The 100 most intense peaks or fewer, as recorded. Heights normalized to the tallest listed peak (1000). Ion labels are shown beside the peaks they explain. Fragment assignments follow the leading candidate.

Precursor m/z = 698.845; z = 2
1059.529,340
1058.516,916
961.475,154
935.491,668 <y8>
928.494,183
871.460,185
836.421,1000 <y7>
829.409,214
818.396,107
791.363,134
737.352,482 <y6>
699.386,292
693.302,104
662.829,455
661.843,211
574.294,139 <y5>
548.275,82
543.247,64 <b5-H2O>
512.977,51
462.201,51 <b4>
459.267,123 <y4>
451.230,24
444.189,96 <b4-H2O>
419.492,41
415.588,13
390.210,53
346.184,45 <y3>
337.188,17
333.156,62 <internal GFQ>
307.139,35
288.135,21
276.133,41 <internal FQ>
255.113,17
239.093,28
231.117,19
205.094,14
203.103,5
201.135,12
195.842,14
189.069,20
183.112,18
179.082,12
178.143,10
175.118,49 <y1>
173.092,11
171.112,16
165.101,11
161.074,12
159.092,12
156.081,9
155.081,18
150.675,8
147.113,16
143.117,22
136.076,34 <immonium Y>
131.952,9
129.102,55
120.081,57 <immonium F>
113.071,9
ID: EGFQVVYDINGR
Assignment confidence: firm, 99%
Next best: none
PTMs: none
Molecular formula: C62H93N17O20
Stretches of unproven order: E1-Q4, N10-G11

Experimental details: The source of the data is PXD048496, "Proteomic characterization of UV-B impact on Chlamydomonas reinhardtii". The specimen is from Chlamydomonas reinhardtii. Conditions of this sample: material: cells, membrane-enriched pellet; treatment: UV-B; time: 16 h; medium: High Salt Medium. enzyme=trypsin. Instrument used: Q Exactive HF.